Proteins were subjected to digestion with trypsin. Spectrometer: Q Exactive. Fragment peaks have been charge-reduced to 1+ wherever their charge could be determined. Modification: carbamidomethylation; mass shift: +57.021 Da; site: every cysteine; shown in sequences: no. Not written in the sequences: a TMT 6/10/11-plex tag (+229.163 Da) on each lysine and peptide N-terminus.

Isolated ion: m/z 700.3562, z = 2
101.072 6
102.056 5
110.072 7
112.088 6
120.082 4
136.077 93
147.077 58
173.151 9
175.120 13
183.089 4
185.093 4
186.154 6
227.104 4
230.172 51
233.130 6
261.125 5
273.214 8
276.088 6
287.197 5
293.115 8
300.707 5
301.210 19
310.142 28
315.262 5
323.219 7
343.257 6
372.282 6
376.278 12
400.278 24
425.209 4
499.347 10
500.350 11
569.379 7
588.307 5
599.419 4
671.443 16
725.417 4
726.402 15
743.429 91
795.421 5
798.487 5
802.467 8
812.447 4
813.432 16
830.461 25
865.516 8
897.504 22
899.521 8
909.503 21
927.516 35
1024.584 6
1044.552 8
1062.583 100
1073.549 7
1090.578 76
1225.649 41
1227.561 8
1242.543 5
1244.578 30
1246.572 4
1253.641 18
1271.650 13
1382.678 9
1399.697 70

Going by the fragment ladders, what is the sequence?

A neutral mass of 1398.698 Da follows from the precursor at m/z 700.3562 with charge 2+.

b series read N-terminus first; origin at a proton (1.007):
b1 343.257: +342.250 = L/I with the terminal +229.16
b ion 743.429: +400.172 = a gap, not read here
b ion 830.461: +87.032 = S
b ion 927.516: +97.055 = P
b ion 1090.578: +163.062 = Y
b ion 1253.641: +163.063 = Y
Subtracting water and the last b ion from MH+: 128.05 = Q

These steps get as far as L{400.172}SPYYQ, leaving the gaps open. L = Leu or Ile.

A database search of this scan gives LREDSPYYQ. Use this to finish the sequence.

400.172 Da is RED, whose residues add up to 400.171.
Total: 1398.698 Da calculated, 1398.698 Da from the precursor.

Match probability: 99%
Interpreted peaks: 147.077: y1; 310.142: y2; 343.257: b1; 743.429: b4; 830.461: b5; 927.516: b6; 1090.578: b7; 1253.641: b8; 293.115: y2-17; 725.417: b4-18; 726.402: b4-17; 812.447: b5-18; 813.432: b5-17; 909.503: b6-18; 1073.549: b7-17; 315.262: a1; 802.467: a5; 899.521: a6; 1062.583: a7; 1225.649: a8; 185.093: internal SP; 233.130: internal PY-28; 261.125: internal PY; 101.072: immonium Q; 102.056: immonium E; 112.088: immonium R-17; 136.077: immonium Y; 230.172: tag ion